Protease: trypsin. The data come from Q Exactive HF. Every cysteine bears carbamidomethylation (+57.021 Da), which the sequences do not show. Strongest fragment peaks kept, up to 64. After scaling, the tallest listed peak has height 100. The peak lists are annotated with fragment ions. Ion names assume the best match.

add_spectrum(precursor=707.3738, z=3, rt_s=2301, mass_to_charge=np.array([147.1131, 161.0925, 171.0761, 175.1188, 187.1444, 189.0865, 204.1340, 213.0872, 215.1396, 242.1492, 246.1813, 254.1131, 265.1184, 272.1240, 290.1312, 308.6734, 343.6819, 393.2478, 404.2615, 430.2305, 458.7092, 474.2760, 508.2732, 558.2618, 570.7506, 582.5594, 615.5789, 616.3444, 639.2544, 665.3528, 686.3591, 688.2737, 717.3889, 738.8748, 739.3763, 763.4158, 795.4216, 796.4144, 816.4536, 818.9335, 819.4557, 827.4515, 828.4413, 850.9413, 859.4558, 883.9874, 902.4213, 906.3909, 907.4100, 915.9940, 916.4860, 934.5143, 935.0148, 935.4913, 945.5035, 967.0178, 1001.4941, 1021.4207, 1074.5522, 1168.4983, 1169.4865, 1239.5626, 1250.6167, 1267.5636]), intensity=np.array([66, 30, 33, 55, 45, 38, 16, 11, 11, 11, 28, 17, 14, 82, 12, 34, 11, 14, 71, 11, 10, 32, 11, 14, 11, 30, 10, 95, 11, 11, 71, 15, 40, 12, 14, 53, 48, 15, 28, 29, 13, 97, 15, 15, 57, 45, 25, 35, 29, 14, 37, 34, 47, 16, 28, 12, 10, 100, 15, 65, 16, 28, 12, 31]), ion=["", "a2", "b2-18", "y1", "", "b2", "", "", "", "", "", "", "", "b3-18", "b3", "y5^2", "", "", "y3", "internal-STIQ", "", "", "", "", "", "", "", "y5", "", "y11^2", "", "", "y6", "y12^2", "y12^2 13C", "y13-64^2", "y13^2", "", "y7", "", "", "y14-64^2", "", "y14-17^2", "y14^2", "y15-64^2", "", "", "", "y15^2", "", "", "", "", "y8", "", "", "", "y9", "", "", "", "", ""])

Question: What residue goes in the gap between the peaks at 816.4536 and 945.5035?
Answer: Taking the difference yields 129.0499, in agreement with glutamate (E), residue mass 129.0426.

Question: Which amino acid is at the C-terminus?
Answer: R, arginine.

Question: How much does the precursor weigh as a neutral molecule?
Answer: In daltons, 2119.100, from (m/z − 1.00728) × 3.

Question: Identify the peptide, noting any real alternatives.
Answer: TSTIQIM(+15.99)RVEEVTPDKTR (0.99)

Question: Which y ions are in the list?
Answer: y1, y3, y5, y6, y7, y8, y9, y11, y12, y13, y14 and y15.

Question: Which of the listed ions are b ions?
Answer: b2 and b3.

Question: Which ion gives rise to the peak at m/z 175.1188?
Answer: mz=175.1188; ion=y1; description=the last residue (R), charge 1+